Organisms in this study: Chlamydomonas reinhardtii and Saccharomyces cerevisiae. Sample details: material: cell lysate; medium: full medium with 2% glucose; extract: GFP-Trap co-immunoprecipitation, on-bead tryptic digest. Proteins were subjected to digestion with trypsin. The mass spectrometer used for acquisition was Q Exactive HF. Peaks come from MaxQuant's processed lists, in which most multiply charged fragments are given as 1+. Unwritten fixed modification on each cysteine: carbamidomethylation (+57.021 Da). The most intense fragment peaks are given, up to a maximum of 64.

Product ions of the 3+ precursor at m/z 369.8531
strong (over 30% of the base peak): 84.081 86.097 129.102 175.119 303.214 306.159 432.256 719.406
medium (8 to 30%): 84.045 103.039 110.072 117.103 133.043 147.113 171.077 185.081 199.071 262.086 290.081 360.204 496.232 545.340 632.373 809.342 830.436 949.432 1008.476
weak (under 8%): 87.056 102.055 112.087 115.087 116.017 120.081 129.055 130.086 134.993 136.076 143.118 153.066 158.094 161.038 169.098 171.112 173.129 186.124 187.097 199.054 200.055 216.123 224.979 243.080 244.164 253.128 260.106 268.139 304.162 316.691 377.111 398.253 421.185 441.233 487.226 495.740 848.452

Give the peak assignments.
y1 175.119, y2 303.214, y3 432.256, y4 545.340, y5 632.373, y5++ 316.691, y6 719.406, y6++ 360.204, y7 848.452, y8 1008.476, b2 260.106, y1-NH3 158.094, y7-H2O 830.436, y8-H2O++ 495.740, y8-NH3++ 496.232, internal-CE-CO 262.086, internal-CE 290.081, internal-CES 377.111, imm E-H2O 84.045, imm K-NH3 84.081, imm L/I 86.097, imm E 102.055, imm R-NH3 112.087, imm C(cam) 133.043

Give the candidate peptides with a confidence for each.
1) VCESSIEKR (99%)